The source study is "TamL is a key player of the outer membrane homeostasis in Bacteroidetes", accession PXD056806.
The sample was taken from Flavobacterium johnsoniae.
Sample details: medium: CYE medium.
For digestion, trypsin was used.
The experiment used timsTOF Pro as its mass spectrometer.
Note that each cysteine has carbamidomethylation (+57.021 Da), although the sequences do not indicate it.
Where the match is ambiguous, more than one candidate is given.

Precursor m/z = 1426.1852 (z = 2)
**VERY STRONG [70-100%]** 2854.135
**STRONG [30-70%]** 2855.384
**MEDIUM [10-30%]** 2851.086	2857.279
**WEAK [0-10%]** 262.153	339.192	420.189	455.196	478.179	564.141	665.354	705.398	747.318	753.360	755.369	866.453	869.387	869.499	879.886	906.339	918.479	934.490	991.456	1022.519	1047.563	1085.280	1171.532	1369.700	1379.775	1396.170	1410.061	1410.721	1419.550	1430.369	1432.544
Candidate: NNWPLQIQVGLIGSCTNSSYEDISR - 90%
Elemental formula: C122H191N35O42S
Theoretical neutral mass: 2850.3607 Da
Share of listed intensity explained: 7%
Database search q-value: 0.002
Peak annotations: 879.886 = y16²⁺, 262.153 = y2, 869.387 = y7, 753.360 = b6, 866.453 = b7, 1171.532 = y10